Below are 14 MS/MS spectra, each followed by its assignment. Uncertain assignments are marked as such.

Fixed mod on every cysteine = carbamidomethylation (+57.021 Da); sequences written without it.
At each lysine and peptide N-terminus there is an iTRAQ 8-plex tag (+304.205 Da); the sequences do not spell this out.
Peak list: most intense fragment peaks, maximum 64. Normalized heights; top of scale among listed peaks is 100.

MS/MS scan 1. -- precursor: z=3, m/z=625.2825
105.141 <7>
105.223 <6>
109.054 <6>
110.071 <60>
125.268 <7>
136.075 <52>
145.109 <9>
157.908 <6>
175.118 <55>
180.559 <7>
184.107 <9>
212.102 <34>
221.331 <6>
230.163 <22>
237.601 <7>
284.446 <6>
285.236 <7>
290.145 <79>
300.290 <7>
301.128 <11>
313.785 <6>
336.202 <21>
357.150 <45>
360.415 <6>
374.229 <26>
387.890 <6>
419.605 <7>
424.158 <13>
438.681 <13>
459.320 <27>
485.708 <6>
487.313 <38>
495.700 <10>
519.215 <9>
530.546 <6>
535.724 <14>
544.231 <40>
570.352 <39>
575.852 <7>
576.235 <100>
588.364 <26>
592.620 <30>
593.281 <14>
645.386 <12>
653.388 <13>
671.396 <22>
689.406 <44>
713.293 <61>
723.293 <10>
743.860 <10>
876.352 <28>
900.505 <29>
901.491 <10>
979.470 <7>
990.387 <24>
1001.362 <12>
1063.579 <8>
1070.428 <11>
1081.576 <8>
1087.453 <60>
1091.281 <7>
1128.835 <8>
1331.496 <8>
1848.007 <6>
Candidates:
#1 S[Phospho]ITTPNYHGNDDR: strong, 95%
Monoisotopic mass: 1872.8310 Da
Explained intensity: 68%
Bond coverage: 8 of 12
Fragment ions:
175.118: y1+
290.145: y2+
519.215: y4+
576.235: y5+
713.293: y6+
357.150: y6++
876.352: y7+
438.681: y7++
990.387: y8+
495.700: y8++
1087.453: y9+
544.231: y9++
1070.428: y9-NH3+
487.313: b2-H3PO4+
588.364: b3-H3PO4+
689.406: b4-H3PO4+
900.505: b6-H3PO4+
1063.579: b7-H3PO4+
743.860: b11-H3PO4++
592.620: precursor-H3PO4+++
184.107: int(PN-CO)
212.102: int(PN)
301.128: int(YH)
424.158: int(HGND)
110.071: imm. H
136.075: imm. Y

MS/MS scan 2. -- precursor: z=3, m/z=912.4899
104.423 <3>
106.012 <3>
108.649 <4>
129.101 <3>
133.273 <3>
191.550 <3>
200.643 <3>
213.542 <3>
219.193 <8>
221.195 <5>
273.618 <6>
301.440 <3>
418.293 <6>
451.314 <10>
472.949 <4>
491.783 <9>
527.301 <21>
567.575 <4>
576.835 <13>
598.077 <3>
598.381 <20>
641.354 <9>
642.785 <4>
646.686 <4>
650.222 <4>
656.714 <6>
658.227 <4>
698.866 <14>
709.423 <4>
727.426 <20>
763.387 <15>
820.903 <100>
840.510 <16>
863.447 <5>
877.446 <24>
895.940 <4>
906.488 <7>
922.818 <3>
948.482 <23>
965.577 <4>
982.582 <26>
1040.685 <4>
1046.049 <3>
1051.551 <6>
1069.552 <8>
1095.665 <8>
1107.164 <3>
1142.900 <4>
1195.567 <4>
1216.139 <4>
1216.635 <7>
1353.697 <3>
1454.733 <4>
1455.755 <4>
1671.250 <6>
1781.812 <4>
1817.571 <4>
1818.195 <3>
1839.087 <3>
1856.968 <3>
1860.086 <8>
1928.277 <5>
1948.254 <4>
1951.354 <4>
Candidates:
#1 ILAEHNAVEDEDIAALEFK: very strong, 99%
Monoisotopic mass: 2734.4639 Da
Explained intensity: 60%
Bond coverage: 13 of 18
Fragment ions:
451.314: y1+
598.381: y2+
727.426: y3+
840.510: y4+
1095.665: y7+
418.293: b1+
491.783: b6++
527.301: b7++
576.835: b8++
641.354: b9++
698.866: b10++
763.387: b11++
820.903: b12++
877.446: b13++
948.482: b15++
1069.552: b17++
709.423: y3-H2O+
906.488: precursor-H2O+++

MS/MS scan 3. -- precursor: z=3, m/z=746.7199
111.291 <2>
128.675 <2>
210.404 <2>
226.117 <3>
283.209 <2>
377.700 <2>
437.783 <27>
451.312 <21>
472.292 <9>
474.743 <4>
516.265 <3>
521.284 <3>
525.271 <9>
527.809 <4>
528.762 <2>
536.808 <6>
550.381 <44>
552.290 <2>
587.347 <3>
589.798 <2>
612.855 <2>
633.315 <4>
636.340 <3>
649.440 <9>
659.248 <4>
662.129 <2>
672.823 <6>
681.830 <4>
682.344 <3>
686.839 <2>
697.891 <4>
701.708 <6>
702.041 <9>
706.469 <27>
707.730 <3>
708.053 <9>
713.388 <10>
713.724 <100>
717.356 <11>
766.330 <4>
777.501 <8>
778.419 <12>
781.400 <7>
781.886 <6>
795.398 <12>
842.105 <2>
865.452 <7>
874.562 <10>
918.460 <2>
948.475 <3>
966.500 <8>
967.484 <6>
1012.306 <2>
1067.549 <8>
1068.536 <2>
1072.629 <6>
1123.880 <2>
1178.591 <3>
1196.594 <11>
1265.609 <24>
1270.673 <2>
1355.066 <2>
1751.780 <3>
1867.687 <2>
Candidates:
#1 ASSVESTTES[Phospho]PAGVVK with an M+1 precursor: very strong, 99%
Monoisotopic mass: 2236.1449 Da
Explained intensity: 68%
Bond coverage: 11 of 15
Fragment ions:
451.312: y1+
550.381: y2+
649.440: y3+
706.469: y4+
777.501: y5+
874.562: y6+
437.783: y6++
521.284: y7++
636.340: y9++
686.839: y10++
778.419: b5+
865.452: b6+
966.500: b7+
1067.549: b8+
1196.594: b9+
472.292: y7-H3PO4++
1072.629: y8-H3PO4+
536.808: y8-H3PO4++
587.347: y9-H3PO4++
948.475: b7-H2O+
1178.591: b9-H2O+
1265.609: b10-H3PO4+
713.724: precursor-H3PO4+++
226.117: int(PAG)
1068.536: b8+ iso1

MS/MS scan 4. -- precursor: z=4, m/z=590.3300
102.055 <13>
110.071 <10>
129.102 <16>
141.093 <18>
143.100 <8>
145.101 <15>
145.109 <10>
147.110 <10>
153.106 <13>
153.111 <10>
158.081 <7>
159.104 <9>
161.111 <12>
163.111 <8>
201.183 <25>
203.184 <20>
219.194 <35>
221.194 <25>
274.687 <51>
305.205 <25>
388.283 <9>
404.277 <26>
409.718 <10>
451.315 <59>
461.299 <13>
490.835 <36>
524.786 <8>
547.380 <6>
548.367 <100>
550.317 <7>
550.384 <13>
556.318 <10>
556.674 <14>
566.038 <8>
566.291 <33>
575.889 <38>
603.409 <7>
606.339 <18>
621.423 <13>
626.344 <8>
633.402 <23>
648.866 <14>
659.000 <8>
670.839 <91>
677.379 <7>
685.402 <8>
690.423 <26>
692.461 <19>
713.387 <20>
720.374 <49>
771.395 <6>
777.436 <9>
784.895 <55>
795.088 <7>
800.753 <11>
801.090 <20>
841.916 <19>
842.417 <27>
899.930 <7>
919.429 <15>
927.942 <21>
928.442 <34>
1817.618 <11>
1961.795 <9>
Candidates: unassigned

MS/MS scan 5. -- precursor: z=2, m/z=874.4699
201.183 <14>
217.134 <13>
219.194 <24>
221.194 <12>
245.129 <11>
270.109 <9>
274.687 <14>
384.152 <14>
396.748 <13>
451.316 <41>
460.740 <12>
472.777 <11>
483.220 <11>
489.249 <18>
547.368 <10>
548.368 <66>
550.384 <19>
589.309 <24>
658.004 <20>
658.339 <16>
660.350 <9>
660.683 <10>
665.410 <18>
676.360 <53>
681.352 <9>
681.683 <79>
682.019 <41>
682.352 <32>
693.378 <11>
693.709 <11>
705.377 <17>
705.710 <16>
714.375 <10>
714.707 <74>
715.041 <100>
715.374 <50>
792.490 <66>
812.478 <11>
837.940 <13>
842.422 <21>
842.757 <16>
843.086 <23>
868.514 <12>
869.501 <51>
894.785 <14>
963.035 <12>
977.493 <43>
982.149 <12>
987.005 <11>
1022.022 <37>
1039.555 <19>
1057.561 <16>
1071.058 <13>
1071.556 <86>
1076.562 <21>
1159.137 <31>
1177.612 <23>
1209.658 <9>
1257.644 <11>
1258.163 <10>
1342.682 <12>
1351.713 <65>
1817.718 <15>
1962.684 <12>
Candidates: no confident match

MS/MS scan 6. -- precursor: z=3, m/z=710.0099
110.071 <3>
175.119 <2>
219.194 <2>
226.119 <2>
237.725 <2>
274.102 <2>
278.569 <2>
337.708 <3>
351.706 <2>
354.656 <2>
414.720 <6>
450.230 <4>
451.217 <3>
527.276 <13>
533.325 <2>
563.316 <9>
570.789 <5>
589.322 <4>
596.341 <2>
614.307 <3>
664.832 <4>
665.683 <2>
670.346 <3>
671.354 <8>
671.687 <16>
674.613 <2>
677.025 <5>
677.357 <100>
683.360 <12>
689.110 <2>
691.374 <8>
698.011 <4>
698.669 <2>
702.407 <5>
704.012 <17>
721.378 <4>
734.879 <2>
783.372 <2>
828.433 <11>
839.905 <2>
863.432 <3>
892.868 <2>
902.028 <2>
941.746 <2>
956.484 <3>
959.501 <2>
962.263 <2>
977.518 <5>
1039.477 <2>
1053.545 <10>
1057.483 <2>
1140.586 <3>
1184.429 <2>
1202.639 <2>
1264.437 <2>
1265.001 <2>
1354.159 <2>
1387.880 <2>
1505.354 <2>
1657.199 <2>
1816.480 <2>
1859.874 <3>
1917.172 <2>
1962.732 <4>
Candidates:
#1 TNS[Phospho]ITSSPQHQLSTSR: weak, 50%
#2 T[Phospho]NSITSSPQHQLSTSR: weak, 45%
The doubt is over which residue is modified.
Fragment ions (top candidate):
175.119: y1+
450.230: y4+
563.316: y5+
691.374: y6+
828.433: y7+
414.720: y7++
956.484: y8+
1053.545: y9+
527.276: y9++
1140.586: y10+
570.789: y10++
614.307: y11++
664.832: y12++
721.378: y13++
783.372: b11++
839.905: b12++
589.322: b3-H3PO4+
702.407: b4-H3PO4+
977.518: b7-H3PO4+
1057.483: b7-H2O+
1202.639: b9-H3PO4+
670.346: b10-H3PO4++
677.357: precursor-H3PO4+++
704.012: precursor-H2O+++
226.119: int(PQ)
110.071: imm. H

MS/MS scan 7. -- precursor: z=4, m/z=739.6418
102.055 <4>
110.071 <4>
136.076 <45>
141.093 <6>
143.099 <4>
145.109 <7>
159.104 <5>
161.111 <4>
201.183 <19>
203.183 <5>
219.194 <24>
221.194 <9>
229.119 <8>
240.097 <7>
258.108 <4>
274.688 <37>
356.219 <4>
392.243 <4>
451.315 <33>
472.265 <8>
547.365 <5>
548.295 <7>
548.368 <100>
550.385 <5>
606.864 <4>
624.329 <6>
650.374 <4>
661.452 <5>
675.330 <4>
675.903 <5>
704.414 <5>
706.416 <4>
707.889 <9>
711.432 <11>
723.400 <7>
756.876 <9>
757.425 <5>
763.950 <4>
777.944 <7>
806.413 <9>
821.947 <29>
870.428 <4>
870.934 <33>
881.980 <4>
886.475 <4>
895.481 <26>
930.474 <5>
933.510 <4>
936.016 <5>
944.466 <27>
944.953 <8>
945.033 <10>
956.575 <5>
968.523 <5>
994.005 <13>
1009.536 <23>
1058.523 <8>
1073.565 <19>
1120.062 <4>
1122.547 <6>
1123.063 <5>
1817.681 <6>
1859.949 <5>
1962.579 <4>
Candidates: no confident match

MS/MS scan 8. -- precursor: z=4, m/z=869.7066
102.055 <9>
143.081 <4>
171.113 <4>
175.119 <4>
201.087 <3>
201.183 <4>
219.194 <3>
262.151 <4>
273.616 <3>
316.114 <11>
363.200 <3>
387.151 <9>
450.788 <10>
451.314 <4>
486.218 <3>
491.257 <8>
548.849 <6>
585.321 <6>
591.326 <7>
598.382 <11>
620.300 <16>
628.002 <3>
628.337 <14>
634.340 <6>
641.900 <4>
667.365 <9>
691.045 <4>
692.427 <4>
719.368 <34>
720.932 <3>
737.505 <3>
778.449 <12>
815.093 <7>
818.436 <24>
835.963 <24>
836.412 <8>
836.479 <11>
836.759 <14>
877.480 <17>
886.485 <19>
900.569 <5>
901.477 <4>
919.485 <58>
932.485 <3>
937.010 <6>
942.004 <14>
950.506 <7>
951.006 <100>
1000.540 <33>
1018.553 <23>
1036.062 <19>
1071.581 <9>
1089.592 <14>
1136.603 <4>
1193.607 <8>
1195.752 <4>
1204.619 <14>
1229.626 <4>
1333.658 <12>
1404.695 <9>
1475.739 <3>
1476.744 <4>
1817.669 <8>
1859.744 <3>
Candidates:
#1 KYPVVSTGDDTEVAAEDAVTVVEQTSR with an M+1 precursor: very strong, 99%
Monoisotopic mass: 3473.7987 Da
Explained intensity: 80%
Bond coverage: 25 of 26
Fragment ions:
175.119: y1+
262.151: y2+
363.200: y3+
491.257: y4+
620.300: y5+
719.368: y6+
818.436: y7+
919.485: y8+
1018.553: y9+
1089.592: y10+
1204.619: y11+
1333.658: y12+
1404.695: y13+
1475.739: y14+
737.505: b1+
900.569: b2+
450.788: b2++
548.849: b4++
1195.752: b5+
598.382: b5++
641.900: b6++
692.427: b7++
720.932: b8++
778.449: b9++
835.963: b10++
886.485: b11++
951.006: b12++
1000.540: b13++
1036.062: b14++
1071.581: b15++
1193.607: b17++
901.477: y8-H2O+
877.480: b11-H2O++
942.004: b12-H2O++
143.081: int(AA)
171.113: int(VA)
201.087: int(AE)
316.114: int(AED)
387.151: int(AAED)
102.055: imm. E
1476.744: y14+ iso1

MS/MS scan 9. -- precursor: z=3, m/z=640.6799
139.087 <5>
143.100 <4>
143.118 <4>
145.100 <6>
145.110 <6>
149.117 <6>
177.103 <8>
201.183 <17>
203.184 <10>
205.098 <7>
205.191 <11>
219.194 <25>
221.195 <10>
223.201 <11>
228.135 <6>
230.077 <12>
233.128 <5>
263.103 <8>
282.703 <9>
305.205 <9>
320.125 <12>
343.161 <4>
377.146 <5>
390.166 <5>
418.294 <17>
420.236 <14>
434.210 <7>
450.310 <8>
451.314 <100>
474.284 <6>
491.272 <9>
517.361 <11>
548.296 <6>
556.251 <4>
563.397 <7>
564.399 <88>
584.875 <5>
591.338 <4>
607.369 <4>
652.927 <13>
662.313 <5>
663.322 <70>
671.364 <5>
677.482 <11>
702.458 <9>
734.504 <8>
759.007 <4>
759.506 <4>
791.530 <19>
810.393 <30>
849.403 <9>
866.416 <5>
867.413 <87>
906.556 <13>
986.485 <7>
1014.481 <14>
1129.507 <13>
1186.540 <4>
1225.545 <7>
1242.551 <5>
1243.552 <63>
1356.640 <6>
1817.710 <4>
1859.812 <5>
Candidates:
#1 DAGDFGFDGGLLK: very strong, 99%
Monoisotopic mass: 1919.0250 Da
Explained intensity: 71%
Bond coverage: 12 of 12
Fragment ions:
451.314: y1+
564.399: y2+
282.703: y2++
677.482: y3+
734.504: y4+
791.530: y5+
906.556: y6+
420.236: b1+
491.272: b2+
548.296: b3+
663.322: b4+
810.393: b5+
867.413: b6+
1014.481: b7+
1129.507: b8+
1186.540: b9+
1243.552: b10+
1356.640: b11+
849.403: b6-H2O+
1225.545: b10-H2O+
986.485: a7+
177.103: int(FG-CO)
205.098: int(FG)
228.135: int(GGL)
230.077: int(DGG)
263.103: int(DF)
320.125: int(GDF)
343.161: int(DGGL)
377.146: int(GDFG)

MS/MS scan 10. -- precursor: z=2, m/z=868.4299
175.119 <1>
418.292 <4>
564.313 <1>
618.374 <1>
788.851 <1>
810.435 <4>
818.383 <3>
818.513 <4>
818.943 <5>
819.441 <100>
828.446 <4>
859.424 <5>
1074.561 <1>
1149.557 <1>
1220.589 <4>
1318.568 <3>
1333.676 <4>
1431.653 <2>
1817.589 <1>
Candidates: unidentified

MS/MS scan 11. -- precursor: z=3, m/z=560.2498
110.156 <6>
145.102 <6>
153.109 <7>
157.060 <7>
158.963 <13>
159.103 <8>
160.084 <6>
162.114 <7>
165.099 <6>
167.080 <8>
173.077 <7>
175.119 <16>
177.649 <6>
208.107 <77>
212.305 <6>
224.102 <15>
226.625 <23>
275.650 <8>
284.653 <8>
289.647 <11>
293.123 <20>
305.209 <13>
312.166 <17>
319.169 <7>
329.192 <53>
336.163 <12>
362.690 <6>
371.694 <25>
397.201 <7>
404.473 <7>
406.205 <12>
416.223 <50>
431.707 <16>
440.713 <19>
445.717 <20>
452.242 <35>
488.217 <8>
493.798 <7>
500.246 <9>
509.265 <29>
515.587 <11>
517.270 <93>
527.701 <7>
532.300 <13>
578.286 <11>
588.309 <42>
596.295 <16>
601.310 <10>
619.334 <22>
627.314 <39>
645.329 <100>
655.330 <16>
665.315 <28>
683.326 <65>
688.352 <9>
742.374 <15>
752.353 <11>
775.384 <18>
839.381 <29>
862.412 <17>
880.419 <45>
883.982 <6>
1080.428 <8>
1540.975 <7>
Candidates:
#1 M[Oxidation]GSSSS[Phospho]PGATSPGR: strong, 90%
Monoisotopic mass: 1677.7336 Da
Explained intensity: 61%
Bond coverage: 11 of 13
Fragment ions:
175.119: y1+
329.192: y3+
165.099: y3++
416.223: y4+
517.270: y5+
588.309: y6+
645.329: y7+
742.374: y8+
371.694: y8++
452.242: b1+
509.265: b2+
596.295: b3+
683.326: b4+
312.166: y3-NH3+
500.246: y5-NH3+
627.314: y7-H2O+
362.690: y8-H2O++
406.205: y9-H3PO4++
532.300: b3-CH4SO+
578.286: b3-H2O+
619.334: b4-CH4SO+
665.315: b4-H2O+
752.353: b5-H2O+
839.381: b6-H3PO4+
655.330: a4+
305.209: tag ion

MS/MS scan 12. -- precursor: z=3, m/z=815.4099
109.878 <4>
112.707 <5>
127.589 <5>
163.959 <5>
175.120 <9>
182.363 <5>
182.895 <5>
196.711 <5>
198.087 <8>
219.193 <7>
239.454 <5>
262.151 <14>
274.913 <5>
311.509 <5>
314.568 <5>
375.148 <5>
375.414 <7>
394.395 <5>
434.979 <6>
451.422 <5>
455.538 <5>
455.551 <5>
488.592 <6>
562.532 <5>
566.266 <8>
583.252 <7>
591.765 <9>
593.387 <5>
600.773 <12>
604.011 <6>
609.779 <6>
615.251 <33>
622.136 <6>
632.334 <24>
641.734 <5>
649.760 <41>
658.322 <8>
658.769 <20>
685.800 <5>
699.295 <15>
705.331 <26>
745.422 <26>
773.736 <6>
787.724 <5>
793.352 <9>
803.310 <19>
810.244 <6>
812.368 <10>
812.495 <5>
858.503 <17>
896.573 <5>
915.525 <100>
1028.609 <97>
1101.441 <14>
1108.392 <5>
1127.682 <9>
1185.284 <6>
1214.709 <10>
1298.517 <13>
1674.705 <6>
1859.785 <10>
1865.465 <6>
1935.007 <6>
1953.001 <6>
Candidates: no peptide assigned

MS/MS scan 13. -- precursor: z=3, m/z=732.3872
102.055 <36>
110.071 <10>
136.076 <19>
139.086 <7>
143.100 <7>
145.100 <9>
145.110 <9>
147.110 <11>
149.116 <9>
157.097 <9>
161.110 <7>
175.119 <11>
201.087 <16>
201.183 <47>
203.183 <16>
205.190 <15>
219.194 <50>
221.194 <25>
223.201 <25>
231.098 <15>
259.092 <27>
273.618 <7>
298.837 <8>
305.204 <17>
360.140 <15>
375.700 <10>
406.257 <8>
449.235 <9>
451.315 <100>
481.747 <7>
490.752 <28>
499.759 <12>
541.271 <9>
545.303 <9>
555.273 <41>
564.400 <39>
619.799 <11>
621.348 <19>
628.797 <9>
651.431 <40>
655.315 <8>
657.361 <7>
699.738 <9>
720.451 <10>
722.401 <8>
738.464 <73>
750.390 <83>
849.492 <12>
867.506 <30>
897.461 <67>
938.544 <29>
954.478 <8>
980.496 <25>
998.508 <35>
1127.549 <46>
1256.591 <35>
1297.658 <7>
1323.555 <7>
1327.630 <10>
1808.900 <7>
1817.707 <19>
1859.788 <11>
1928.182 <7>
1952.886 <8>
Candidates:
#1 SDKEEMETWK: strong, 90%
Monoisotopic mass: 2194.1708 Da
Explained intensity: 29%
Bond coverage: 4 of 9
Fragment ions:
451.315: y1+
998.508: y5+
499.759: y5++
1127.549: y6+
1256.591: y7+
628.797: y7++
980.496: y5-H2O+
490.752: y5-H2O++
555.273: y6-H2O++
619.799: y7-H2O++
102.055: imm. E
305.204: tag ion

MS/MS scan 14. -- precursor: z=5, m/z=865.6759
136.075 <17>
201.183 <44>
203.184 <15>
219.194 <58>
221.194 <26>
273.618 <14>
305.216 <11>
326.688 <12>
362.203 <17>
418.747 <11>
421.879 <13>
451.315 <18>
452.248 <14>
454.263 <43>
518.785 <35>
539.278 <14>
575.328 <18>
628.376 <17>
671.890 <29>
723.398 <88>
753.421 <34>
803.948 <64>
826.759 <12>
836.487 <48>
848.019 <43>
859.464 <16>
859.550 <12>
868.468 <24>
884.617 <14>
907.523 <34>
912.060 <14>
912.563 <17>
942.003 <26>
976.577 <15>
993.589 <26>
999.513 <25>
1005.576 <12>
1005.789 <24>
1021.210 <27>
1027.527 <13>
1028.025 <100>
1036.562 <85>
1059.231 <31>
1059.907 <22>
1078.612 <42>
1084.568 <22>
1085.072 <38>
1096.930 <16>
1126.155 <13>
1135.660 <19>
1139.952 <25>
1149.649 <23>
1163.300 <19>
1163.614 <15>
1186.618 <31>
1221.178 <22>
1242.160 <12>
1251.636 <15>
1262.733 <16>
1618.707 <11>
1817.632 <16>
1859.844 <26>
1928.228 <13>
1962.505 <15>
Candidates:
#1 M[Oxidation]SLAIAEILKQEGFIGDFETYSENEKK with an M+1 precursor: very strong, 99%
Monoisotopic mass: 4322.3431 Da
Explained intensity: 59%
Bond coverage: 20 of 26
Fragment ions:
451.315: y1+
628.376: y5++
671.890: y6++
753.421: y7++
803.948: y8++
868.468: y9++
942.003: y10++
999.513: y11++
1028.025: y12++
1084.568: y13++
1186.618: y15++
1021.210: y18+++
1163.300: y22+++
452.248: b1+
539.278: b2+
723.398: b4+
836.487: b5+
907.523: b6+
1036.562: b7+
1149.649: b8+
1262.733: b9+
848.019: b10++
976.577: b12++
1078.612: b14++
1221.178: b17++
859.464: y9-H2O++
1126.155: b15-H2O++
136.075: imm. Y
305.216: tag ion
1085.072: y13++ iso1

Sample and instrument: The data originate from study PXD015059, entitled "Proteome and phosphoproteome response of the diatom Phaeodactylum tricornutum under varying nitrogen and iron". This one is from Phaeodactylum tricornutum. Instrument for these spectra: LTQ Orbitrap Velos.